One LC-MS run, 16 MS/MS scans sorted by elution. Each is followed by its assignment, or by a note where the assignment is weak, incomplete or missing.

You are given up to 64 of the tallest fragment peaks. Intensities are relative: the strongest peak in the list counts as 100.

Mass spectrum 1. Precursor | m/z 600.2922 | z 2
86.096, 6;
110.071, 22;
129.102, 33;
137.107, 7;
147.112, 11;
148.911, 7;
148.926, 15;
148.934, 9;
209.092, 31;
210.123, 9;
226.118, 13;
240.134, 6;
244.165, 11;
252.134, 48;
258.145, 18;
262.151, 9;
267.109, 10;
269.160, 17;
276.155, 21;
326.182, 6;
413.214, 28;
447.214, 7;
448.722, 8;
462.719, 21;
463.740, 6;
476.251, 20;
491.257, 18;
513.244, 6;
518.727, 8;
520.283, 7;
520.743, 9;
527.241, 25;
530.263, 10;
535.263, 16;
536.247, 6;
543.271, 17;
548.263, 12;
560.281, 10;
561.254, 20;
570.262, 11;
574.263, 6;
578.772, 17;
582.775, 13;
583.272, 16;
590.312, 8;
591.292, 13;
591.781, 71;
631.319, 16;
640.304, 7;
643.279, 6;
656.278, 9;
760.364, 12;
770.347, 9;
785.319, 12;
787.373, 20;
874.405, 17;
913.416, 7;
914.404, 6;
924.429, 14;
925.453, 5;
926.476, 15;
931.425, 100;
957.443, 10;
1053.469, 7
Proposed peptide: (+26)-NKGNEAFHEK
Estimated confidence: good, 85%
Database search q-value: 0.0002
Residues whose order the peaks leave open: none
Ions assigned: 147.112 [y1]; 276.155 [y2]; 413.214 [y3]; 560.281 [y4]; 631.319 [y5]; 760.364 [y6]; 874.405 [y7]; 931.425 [y8]; 530.263 [y9 2+]; 269.160 [b2]; 326.182 [b3]; 640.304 [b6]; 787.373 [b7]; 924.429 [b8]; 462.719 [b8 2+]; 1053.469 [b9]; 527.241 [b9 2+]; 129.102 [y1-H2O]; 258.145 [y2-H2O]; 913.416 [y8-H2O]; 914.404 [y8-NH3]; 252.134 [b2-NH3]; 770.347 [b7-NH3]; 518.727 [b9-NH3 2+]; 591.292 [precursor-H2O 2+]; 591.781 [precursor-NH3 2+]; 267.109 [internal HE]; 110.071 [imm(H)]

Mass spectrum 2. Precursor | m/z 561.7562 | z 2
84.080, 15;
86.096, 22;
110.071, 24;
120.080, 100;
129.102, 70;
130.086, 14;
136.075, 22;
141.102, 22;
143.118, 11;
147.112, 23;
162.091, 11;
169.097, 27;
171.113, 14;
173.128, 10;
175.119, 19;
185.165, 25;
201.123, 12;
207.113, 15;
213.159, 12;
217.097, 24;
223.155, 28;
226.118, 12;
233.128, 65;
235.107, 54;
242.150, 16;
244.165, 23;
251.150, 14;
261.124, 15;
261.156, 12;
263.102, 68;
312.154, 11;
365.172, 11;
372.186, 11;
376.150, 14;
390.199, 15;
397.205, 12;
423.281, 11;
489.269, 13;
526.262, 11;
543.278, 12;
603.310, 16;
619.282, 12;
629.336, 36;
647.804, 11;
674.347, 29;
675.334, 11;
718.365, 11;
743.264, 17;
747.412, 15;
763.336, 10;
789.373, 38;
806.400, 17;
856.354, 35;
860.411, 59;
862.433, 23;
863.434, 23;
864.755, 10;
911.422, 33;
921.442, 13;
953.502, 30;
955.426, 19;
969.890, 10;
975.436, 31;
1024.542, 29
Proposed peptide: FDAN(deam)ANVENK
Estimated confidence: good, 95%
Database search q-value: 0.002
Residues whose order the peaks leave open: none
Ions assigned: 147.112 [y1]; 261.156 [y2]; 390.199 [y3]; 489.269 [y4]; 603.310 [y5]; 674.347 [y6]; 789.373 [y7]; 860.411 [y8]; 975.436 [y9]; 263.102 [b2]; 129.102 [y1-H2O]; 130.086 [y1-NH3]; 372.186 [y3-H2O]; 235.107 [a2]; 84.080 [imm(K-NH3)]; 120.080 [imm(F)]

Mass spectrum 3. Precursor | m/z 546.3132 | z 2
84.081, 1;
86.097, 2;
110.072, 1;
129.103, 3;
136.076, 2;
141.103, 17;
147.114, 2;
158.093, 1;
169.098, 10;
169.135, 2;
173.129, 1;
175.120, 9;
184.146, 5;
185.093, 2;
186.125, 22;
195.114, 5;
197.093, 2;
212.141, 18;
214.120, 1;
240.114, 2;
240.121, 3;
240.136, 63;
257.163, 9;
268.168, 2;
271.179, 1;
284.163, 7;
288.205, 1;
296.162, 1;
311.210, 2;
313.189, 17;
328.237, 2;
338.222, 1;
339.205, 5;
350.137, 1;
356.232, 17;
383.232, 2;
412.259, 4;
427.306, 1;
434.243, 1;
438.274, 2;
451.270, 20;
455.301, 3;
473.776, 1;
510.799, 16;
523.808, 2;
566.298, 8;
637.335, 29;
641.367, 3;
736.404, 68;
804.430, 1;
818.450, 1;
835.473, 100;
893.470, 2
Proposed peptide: AK(cam)VVADYLR
Estimated confidence: fair, 75%
Ions assigned: 175.120 [y1]; 288.205 [y2]; 451.270 [y3]; 566.298 [y4]; 637.335 [y5]; 736.404 [y6]; 835.473 [y7]; 510.799 [y8 2+]; 257.163 [b2]; 356.232 [b3]; 455.301 [b4]; 641.367 [b6]; 804.430 [b7]; 158.093 [y1-NH3]; 271.179 [y2-NH3]; 434.243 [y3-NH3]; 818.450 [y7-NH3]; 240.136 [b2-NH3]; 338.222 [b3-H2O]; 339.205 [b3-NH3]; 438.274 [b4-NH3]; 328.237 [a3]; 427.306 [a4]; 350.137 [internal ADY]; 86.097 [imm(L/I)]; 136.076 [imm(Y)]

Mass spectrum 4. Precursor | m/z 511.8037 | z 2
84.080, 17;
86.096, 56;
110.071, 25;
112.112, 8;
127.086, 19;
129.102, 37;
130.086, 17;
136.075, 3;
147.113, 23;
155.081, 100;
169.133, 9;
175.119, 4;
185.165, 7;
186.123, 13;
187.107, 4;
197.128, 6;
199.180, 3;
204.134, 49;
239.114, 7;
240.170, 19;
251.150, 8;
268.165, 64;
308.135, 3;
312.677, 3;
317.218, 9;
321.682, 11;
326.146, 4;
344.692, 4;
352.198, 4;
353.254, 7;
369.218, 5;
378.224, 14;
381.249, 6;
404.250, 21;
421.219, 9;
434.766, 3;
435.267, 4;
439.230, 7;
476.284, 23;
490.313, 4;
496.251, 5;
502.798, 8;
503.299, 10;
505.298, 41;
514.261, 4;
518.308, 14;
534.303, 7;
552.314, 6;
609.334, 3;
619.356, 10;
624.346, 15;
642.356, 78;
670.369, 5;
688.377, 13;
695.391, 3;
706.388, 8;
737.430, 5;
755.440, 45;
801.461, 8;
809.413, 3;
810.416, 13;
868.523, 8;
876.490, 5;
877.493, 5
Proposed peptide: (+26)-AGIIHTSIGK
Estimated confidence: fair, 80%
Ions assigned: 147.113 [y1]; 204.134 [y2]; 317.218 [y3]; 404.250 [y4]; 505.298 [y5]; 642.356 [y6]; 321.682 [y6 2+]; 755.440 [y7]; 378.224 [y7 2+]; 868.523 [y8]; 434.766 [y8 2+]; 155.081 [b2]; 268.165 [b3]; 381.249 [b4]; 518.308 [b5]; 619.356 [b6]; 706.388 [b7]; 876.490 [b9]; 129.102 [y1-H2O]; 130.086 [y1-NH3]; 186.123 [y2-H2O]; 187.107 [y2-NH3]; 624.346 [y6-H2O]; 312.677 [y6-H2O 2+]; 737.430 [y7-H2O]; 369.218 [y7-H2O 2+]; 688.377 [b7-H2O]; 344.692 [b7-H2O 2+]; 801.461 [b8-H2O]; 127.086 [a2]; 240.170 [a3]; 353.254 [a4]; 490.313 [a5]; 502.798 [precursor-H2O 2+]; 239.114 [internal HT]; 251.150 [internal IH]; 308.135 [internal HTS-H2O]; 326.146 [internal HTS]; 352.198 [internal IHT]; 439.230 [internal IHTS]; 84.080 [imm(K-NH3)]; 86.096 [imm(L/I)]; 110.071 [imm(H)]; 435.267 [y8 2+ isotope]; 503.299 [precursor-H2O 2+ isotope]; 877.493 [b9 isotope]

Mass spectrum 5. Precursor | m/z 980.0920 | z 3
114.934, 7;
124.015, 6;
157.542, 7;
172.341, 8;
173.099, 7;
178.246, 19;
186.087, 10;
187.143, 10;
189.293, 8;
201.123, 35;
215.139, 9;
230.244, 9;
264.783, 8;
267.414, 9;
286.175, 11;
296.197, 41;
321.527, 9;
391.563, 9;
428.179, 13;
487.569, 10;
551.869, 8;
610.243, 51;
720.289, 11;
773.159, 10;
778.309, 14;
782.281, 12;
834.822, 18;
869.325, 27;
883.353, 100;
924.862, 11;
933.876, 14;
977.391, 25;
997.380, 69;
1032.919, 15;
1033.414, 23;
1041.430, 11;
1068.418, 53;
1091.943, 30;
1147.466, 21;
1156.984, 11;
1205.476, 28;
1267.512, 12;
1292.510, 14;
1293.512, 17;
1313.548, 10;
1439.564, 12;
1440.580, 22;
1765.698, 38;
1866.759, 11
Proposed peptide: VTIANEQMQSAPNDFSHAGASGDC(cam)GM(ox)GR(me)
Estimated confidence: speculative, 25%
Lower-ranked matches: VTIANEQMQSAPNDFSHAGASGD(me)C(cam)GM(ox)GR (speculative, 15%)
The doubt is over which residue is modified.
Ions assigned, taking the likeliest candidate: 610.243 [y5]; 869.325 [y8]; 997.380 [y10]; 1068.418 [y11]; 1205.476 [y12]; 1292.510 [y13]; 1439.564 [y14]; 720.289 [y14 2+]; 834.822 [y16 2+]; 1765.698 [y17]; 883.353 [y17 2+]; 1091.943 [y21 2+]; 201.123 [b2]; 296.197 [b3-H2O]; 186.087 [internal AN]; 187.143 [internal TI-CO]; 215.139 [internal TI]; 286.175 [internal TIA]; 1293.512 [y13 isotope]

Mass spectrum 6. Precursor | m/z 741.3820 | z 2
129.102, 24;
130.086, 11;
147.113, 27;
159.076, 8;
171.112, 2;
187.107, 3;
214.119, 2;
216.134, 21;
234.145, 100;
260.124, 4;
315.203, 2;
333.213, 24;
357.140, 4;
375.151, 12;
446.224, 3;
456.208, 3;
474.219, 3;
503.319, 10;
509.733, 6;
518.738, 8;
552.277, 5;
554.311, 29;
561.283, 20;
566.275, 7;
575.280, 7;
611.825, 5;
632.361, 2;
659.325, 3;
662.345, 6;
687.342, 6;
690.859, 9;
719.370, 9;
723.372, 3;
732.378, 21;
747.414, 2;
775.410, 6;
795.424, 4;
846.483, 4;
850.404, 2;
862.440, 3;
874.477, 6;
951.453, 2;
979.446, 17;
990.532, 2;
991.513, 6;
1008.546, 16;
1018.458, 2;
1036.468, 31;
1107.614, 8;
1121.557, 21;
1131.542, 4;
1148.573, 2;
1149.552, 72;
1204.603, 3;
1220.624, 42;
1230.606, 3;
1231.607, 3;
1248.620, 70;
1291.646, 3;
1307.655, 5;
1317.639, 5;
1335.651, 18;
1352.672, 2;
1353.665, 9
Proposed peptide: TGTDVGRYEGLVSK
Estimated confidence: firm, 99%
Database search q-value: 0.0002
Residues whose order the peaks leave open: G6-R7
Ions assigned: 147.113 [y1]; 234.145 [y2]; 333.213 [y3]; 503.319 [y5]; 632.361 [y6]; 795.424 [y7]; 1008.546 [y9]; 1107.614 [y10]; 554.311 [y10 2+]; 611.825 [y11 2+]; 662.345 [y12 2+]; 690.859 [y13 2+]; 159.076 [b2]; 260.124 [b3]; 375.151 [b4]; 474.219 [b5]; 687.342 [b7]; 850.404 [b8]; 979.446 [b9]; 1036.468 [b10]; 518.738 [b10 2+]; 1149.552 [b11]; 575.280 [b11 2+]; 1248.620 [b12]; 1335.651 [b13]; 129.102 [y1-H2O]; 130.086 [y1-NH3]; 216.134 [y2-H2O]; 315.203 [y3-H2O]; 990.532 [y9-H2O]; 991.513 [y9-NH3]; 357.140 [b4-H2O]; 456.208 [b5-H2O]; 1018.458 [b10-H2O]; 509.733 [b10-H2O 2+]; 1131.542 [b11-H2O]; 566.275 [b11-H2O 2+]; 1230.606 [b12-H2O]; 1317.639 [b13-H2O]; 659.325 [b13-H2O 2+]; 446.224 [a5]; 951.453 [a9]; 1121.557 [a11]; 1220.624 [a12]; 1307.655 [a13]; 732.378 [precursor-H2O 2+]; 171.112 [internal GL]; 187.107 [internal VS]; 1231.607 [b12-H2O isotope]

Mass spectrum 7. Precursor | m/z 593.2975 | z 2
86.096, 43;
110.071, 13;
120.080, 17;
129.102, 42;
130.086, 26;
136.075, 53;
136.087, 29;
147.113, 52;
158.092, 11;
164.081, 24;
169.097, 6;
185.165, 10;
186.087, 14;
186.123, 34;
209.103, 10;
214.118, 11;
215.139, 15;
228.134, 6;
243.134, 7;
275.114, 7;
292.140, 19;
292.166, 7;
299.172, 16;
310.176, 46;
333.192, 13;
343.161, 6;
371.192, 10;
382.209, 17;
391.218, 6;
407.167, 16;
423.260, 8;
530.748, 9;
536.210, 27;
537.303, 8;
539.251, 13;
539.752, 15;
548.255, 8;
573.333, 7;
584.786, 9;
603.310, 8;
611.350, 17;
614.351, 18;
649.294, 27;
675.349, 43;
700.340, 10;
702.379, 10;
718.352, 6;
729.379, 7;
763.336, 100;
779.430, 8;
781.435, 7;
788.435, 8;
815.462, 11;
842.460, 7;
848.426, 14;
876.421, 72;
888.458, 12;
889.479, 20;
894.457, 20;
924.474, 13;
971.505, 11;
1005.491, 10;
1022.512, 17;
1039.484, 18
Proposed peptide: (+26)-HQDELNLYK
Estimated confidence: good, 85%
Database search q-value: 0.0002
Residues whose order the peaks leave open: none
Ions assigned: 147.113 [y1]; 310.176 [y2]; 423.260 [y3]; 537.303 [y4]; 779.430 [y6]; 894.457 [y7]; 1022.512 [y8]; 164.081 [b1]; 292.140 [b2]; 407.167 [b3]; 536.210 [b4]; 649.294 [b5]; 763.336 [b6]; 876.421 [b7]; 1039.484 [b8]; 129.102 [y1-H2O]; 130.086 [y1-NH3]; 292.166 [y2-H2O]; 1005.491 [y8-NH3]; 275.114 [b2-NH3]; 136.087 [a1]; 848.426 [a7]; 584.786 [precursor-NH3 2+]; 215.139 [internal EL-CO]; 228.134 [internal LN]; 243.134 [internal EL]; 86.096 [imm(L/I)]; 110.071 [imm(H)]; 136.075 [imm(Y)]

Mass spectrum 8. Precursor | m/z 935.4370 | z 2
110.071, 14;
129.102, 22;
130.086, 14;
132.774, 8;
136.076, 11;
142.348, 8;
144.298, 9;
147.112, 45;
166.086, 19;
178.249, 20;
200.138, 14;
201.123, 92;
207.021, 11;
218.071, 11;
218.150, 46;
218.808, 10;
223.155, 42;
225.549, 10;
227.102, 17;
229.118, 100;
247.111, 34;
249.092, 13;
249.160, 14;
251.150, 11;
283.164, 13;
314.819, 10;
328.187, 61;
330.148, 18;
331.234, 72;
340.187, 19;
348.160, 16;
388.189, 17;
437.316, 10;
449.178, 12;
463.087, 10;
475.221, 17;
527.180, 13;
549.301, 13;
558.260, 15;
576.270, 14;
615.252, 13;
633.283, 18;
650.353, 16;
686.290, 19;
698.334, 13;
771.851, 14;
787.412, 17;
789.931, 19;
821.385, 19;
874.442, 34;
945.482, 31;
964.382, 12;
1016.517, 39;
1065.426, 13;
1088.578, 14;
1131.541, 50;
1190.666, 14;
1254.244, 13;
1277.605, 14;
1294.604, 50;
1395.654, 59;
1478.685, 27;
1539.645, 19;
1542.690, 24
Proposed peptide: DIVM(ox)TYDAASHTW(diox)IAK
Estimated confidence: good, 90%
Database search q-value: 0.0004
Residues whose order the peaks leave open: D1-I2
Ions assigned: 147.112 [y1]; 218.150 [y2]; 331.234 [y3]; 549.301 [y4]; 650.353 [y5]; 787.412 [y6]; 874.442 [y7]; 945.482 [y8]; 1016.517 [y9]; 1131.541 [y10]; 1294.604 [y11]; 1395.654 [y12]; 698.334 [y12 2+]; 1542.690 [y13]; 771.851 [y13 2+]; 821.385 [y14 2+]; 229.118 [b2]; 328.187 [b3]; 475.221 [b4]; 576.270 [b5]; 1539.645 [b13]; 129.102 [y1-H2O]; 130.086 [y1-NH3]; 200.138 [y2-H2O]; 1478.685 [y13-CH4SO]; 558.260 [b5-H2O]; 201.123 [a2]; 247.111 [internal VM(ox)]; 249.092 [internal M(ox)T]; 330.148 [internal VM(ox)T-H2O]; 348.160 [internal VM(ox)T]; 527.180 [internal M(ox)TYD]; 110.071 [imm(H)]; 136.076 [imm(Y)]

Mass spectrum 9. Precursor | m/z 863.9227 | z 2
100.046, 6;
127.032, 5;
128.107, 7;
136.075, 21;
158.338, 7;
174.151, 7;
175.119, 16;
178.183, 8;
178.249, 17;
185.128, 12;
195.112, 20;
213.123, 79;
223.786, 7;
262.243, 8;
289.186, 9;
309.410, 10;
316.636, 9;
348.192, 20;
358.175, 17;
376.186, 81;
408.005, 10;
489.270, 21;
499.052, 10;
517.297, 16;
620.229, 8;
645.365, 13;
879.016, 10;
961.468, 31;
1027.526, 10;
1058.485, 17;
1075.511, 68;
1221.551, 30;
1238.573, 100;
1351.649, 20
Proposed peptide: (ac)-LGYIYNSNDNLKDR
Estimated confidence: good, 85%
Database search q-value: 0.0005
Residues whose order the peaks leave open: L1-G2, S7-D9, N10-D13
Ions assigned: 175.119 [y1]; 645.365 [y5]; 961.468 [y8]; 1075.511 [y9]; 1238.573 [y10]; 1351.649 [y11]; 213.123 [b2]; 376.186 [b3]; 489.270 [b4]; 1058.485 [y9-NH3]; 1221.551 [y10-NH3]; 195.112 [b2-H2O]; 358.175 [b3-H2O]; 128.107 [a1]; 185.128 [a2]; 348.192 [a3]; 136.075 [imm(Y)]

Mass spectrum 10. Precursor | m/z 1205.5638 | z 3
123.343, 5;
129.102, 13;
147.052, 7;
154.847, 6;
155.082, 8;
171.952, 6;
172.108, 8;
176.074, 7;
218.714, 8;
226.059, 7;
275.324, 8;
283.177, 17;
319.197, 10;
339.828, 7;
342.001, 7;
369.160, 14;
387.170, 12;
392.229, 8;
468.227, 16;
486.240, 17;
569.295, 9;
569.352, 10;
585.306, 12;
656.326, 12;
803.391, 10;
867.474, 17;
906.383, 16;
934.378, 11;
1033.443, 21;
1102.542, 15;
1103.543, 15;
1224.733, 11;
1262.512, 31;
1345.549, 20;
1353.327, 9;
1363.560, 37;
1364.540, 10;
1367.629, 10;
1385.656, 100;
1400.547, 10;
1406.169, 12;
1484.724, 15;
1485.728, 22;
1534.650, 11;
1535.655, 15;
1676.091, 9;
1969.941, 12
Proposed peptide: SSVNMYDHVNDTPGKPGMTVVPADGELFSSYTAK
Estimated confidence: tentative, 55%
Lower-ranked matches: SSVNM(ox)FDHVNDTPGKPGMTVVPADGELFSSYTAK (speculative, 30%)
Ions assigned, taking the likeliest candidate: 319.197 [y3]; 569.295 [y5]; 656.326 [y6]; 803.391 [y7]; 1102.542 [y10]; 1385.656 [y13]; 1484.724 [y14]; 1969.941 [y19]; 934.378 [b8]; 1033.443 [b9]; 1262.512 [b11]; 1363.560 [b12]; 129.102 [y1-H2O]; 1367.629 [y13-H2O]; 1345.549 [b12-H2O]; 906.383 [a8]; 155.082 [internal PG]; 283.177 [internal PGK]; 387.170 [internal PGMT]; 486.240 [internal PGMTV]; 585.306 [internal PGMTVV]; 1103.543 [y10 isotope]; 1485.728 [y14 isotope]

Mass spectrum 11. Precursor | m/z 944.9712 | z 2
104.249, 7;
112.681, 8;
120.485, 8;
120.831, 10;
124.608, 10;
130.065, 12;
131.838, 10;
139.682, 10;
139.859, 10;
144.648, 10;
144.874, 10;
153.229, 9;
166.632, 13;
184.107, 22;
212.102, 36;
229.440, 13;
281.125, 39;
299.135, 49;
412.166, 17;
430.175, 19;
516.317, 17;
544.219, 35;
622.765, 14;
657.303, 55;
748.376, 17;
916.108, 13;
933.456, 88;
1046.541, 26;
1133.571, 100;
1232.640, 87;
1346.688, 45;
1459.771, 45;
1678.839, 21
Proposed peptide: (+26)-NASMNIVSIGQGGLGMGTR
Estimated confidence: good, 90%
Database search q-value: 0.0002
Residues whose order the peaks leave open: N1-A2, G10-Q11, G12-R19
Ions assigned: 748.376 [y8]; 933.456 [y10]; 1046.541 [y11]; 1133.571 [y12]; 1232.640 [y13]; 1459.771 [y15]; 212.102 [b2]; 299.135 [b3]; 430.175 [b4]; 544.219 [b5]; 657.303 [b6]; 281.125 [b3-H2O]; 412.166 [b4-H2O]; 184.107 [a2]

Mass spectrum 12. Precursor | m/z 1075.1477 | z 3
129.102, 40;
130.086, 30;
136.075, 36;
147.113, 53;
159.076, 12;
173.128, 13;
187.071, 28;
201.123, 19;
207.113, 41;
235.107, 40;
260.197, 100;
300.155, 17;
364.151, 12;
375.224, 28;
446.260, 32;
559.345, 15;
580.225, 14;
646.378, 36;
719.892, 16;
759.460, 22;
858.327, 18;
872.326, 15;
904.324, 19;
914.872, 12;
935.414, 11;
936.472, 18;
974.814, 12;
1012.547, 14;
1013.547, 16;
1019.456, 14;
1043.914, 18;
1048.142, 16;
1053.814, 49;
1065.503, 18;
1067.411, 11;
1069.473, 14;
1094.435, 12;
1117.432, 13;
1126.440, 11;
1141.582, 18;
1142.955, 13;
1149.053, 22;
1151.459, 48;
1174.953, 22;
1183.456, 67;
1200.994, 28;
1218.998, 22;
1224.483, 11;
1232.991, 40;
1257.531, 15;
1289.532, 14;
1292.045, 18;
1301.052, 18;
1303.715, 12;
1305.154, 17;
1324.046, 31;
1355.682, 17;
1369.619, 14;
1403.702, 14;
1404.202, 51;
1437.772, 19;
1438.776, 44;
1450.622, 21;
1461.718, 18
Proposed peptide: YAETDEAM(ox)PAPYGNNELTETNVISIADLK plus a calcium ion in place of two protons (+37.947 Da), site not determined
Estimated confidence: tentative, 40%
Ions assigned: 147.113 [y1]; 260.197 [y2]; 375.224 [y3]; 446.260 [y4]; 559.345 [y5]; 646.378 [y6]; 759.460 [y7]; 1303.715 [y12]; 1149.053 [y21 2+]; 235.107 [b2]; 364.151 [b3]; 580.225 [b5]; 129.102 [y1-H2O]; 130.086 [y1-NH3]; 207.113 [a2]; 1053.814 [precursor-CH4SO 3+]; 1069.473 [precursor-NH3 3+]; 300.155 [internal IAD]; 136.075 [imm(Y)]

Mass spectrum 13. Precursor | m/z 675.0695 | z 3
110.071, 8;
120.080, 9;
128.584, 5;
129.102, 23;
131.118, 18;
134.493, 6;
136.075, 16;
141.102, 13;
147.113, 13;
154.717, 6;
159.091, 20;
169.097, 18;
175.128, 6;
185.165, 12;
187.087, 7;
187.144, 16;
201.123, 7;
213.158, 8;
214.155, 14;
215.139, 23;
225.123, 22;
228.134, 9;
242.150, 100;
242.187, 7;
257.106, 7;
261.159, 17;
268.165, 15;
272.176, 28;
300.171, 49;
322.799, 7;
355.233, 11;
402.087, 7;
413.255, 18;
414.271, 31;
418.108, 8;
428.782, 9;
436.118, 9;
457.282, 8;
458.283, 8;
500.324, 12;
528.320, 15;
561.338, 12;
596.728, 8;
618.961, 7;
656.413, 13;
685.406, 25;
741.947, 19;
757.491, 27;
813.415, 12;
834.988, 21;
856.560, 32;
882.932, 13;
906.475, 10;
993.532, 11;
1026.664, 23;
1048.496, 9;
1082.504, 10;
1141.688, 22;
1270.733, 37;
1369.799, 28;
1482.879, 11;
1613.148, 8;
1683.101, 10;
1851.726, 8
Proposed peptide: LQIWIVEDGIVAK(cam)QLLK
Estimated confidence: fair, 70%
Ions assigned: 147.113 [y1]; 187.144 [y3 2+]; 757.491 [y6]; 856.560 [y7]; 428.782 [y7 2+]; 1026.664 [y9]; 1141.688 [y10]; 1270.733 [y11]; 1369.799 [y12]; 685.406 [y12 2+]; 1482.879 [y13]; 741.947 [y13 2+]; 834.988 [y14 2+]; 242.150 [b2]; 355.233 [b3]; 129.102 [y1-H2O]; 242.187 [y2-H2O]; 225.123 [b2-NH3]; 214.155 [a2]; 185.165 [internal IV-CO]; 213.158 [internal IV]; 272.176 [internal IW-CO]; 300.171 [internal IW]; 413.255 [internal IWI]; 159.091 [imm(W)]

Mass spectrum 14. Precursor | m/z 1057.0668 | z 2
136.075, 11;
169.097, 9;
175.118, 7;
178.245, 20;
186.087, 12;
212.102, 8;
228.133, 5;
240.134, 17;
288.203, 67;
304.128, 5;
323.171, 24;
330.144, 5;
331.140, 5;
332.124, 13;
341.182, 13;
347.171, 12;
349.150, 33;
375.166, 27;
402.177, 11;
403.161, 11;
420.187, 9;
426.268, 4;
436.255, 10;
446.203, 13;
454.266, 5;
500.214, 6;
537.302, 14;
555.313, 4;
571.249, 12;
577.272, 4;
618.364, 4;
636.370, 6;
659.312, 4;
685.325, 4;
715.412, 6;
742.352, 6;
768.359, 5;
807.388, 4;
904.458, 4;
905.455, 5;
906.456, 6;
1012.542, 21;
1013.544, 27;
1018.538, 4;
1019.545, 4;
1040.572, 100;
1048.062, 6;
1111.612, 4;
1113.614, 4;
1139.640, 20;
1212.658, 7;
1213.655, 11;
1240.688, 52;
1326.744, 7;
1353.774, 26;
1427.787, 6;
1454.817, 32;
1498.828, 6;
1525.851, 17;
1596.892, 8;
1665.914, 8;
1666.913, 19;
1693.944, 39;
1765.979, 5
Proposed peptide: none found

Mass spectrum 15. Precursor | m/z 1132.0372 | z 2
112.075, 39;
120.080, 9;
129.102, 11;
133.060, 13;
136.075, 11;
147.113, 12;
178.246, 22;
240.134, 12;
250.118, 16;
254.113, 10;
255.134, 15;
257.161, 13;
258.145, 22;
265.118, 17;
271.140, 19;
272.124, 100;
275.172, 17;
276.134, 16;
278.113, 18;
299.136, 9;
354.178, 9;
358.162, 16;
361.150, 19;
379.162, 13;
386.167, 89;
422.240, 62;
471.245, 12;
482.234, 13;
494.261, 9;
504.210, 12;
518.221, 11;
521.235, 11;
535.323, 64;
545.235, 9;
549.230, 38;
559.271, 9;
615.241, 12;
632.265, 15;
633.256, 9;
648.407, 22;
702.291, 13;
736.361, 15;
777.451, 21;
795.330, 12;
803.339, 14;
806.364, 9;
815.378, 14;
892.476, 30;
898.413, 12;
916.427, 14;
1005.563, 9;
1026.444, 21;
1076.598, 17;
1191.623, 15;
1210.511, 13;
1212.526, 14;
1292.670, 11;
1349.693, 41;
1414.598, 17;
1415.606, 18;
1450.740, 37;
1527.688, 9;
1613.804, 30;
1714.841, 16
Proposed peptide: DK(fo)NYTYTGTDAIDEIIFQK
Estimated confidence: good, 85%
Residues whose order the peaks leave open: D1-K2
Ions assigned: 147.113 [y1]; 275.172 [y2]; 422.240 [y3]; 535.323 [y4]; 648.407 [y5]; 777.451 [y6]; 892.476 [y7]; 1005.563 [y8]; 1076.598 [y9]; 1191.623 [y10]; 1292.670 [y11]; 1349.693 [y12]; 1450.740 [y13]; 1613.804 [y14]; 1714.841 [y15]; 272.124 [b2]; 386.167 [b3]; 549.230 [b4]; 129.102 [y1-H2O]; 257.161 [y2-H2O]; 258.145 [y2-NH3]; 254.113 [b2-H2O]; 632.265 [b5-H2O]; 633.256 [b5-NH3]; 795.330 [b6-H2O]; 521.235 [a4]; 250.118 [internal NY-CO]; 265.118 [internal YT]; 271.140 [internal K(fo)N]; 276.134 [internal FQ]; 278.113 [internal NY]; 358.162 [internal IDE]; 361.150 [internal NYT-H2O]; 379.162 [internal NYT]; 471.245 [internal IDEI]; 120.080 [imm(F)]; 136.075 [imm(Y)]

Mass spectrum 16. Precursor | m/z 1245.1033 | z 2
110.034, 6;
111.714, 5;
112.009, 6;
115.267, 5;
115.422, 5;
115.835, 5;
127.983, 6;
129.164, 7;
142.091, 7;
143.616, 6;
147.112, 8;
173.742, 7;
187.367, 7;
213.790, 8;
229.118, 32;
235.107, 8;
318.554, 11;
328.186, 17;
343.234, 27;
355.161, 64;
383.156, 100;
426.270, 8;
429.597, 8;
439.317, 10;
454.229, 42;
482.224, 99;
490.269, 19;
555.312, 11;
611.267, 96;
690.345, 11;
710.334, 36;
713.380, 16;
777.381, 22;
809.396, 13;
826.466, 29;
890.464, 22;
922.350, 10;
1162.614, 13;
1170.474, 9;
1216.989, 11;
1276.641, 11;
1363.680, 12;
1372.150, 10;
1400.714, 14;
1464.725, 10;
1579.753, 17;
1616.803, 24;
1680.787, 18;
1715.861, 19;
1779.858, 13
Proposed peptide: (pyro)-EGDVVEVVTDTSDGTILSAEM(ox)PVK
Estimated confidence: fair, 75%
Ions assigned: 147.112 [y1]; 343.234 [y3]; 490.269 [y4]; 690.345 [y6]; 777.381 [y7]; 890.464 [y8]; 1276.641 [y12]; 1363.680 [y13]; 1464.725 [y14]; 1579.753 [y15]; 1680.787 [y16]; 1779.858 [y17]; 383.156 [b4]; 482.224 [b5]; 611.267 [b6]; 710.334 [b7]; 809.396 [b8]; 426.270 [y4-CH4SO]; 555.312 [y5-CH4SO]; 713.380 [y7-CH4SO]; 826.466 [y8-CH4SO]; 1616.803 [y16-CH4SO]; 1715.861 [y17-CH4SO]; 355.161 [a4]; 454.229 [a5]; 229.118 [internal VE]; 328.186 [internal VVE]

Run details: In terms of species, the sample is from Prevotella intermedia ATCC 25611 = DSM 20706. Sample conditions: strain: ATCC 25611. Digestion was done with trypsin. Recorded on Orbitrap Fusion Lumos.